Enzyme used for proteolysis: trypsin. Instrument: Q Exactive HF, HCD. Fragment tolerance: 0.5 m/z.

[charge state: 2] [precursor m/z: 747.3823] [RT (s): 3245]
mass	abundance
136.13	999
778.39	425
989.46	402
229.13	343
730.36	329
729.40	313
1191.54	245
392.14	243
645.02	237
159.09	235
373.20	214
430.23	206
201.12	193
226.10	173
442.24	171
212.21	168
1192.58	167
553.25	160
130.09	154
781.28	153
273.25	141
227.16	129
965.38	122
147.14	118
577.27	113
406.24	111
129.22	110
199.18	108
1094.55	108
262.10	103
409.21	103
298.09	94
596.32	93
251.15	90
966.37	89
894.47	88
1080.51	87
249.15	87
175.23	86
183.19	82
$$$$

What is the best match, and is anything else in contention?
LDYLPNPQFSTAK (prob. 99%)

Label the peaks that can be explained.
130.09 y1-NH3, 136.13 imm Y, 147.14 y1, 201.12 a2 or y2-NH3, 229.13 b2, 392.14 b3, 406.24 y4, 553.25 y5, 778.39 y7, 989.46 y9

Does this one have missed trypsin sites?
Missed cleavages: none.

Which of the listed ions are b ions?
b2 and b3.

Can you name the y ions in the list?
y1, y4, y5, y7 and y9.

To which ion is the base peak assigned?
m/z 136.13, ion imm Y, the immonium ion of tyrosine.